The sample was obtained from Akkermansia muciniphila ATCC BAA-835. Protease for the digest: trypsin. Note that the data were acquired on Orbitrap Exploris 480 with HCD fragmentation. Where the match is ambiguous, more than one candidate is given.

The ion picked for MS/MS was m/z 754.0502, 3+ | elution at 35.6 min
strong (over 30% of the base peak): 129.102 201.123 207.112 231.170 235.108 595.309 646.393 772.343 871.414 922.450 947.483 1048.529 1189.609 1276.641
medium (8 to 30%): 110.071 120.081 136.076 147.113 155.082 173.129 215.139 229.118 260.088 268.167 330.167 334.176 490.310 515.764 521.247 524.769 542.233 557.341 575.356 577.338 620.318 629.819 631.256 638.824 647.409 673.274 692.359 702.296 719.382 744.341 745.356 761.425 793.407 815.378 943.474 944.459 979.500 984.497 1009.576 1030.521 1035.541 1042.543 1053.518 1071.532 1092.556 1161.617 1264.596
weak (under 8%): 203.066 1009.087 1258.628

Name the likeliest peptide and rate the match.
- AFHADMVVISPGIETDSPFVK [99%]

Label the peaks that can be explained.
147.113: y1
577.338: y5
692.359: y6
793.407: y7
922.450: y8
1035.541: y9
1092.556: y10
1189.609: y11
595.309: y11^2
1276.641: y12
638.824: y12^2
542.233: b5
673.274: b6
772.343: b7
871.414: b8
984.497: b9
1071.532: b10
129.102: y1-H2O
1258.628: y12-H2O
629.819: y12-H2O^2
1053.518: b10-H2O
155.082: internal-PG
173.129: internal-IS-CO
201.123: internal-IS
203.066: internal-DS
268.167: internal-PGI
110.071: imm(H)
120.081: imm(F)

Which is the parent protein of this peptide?
UDP-N-acetylmuramoylalanine--D-glutamate ligase (murD, B2UPV8), residues 60 to 80.

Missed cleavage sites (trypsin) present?
No missed cleavages.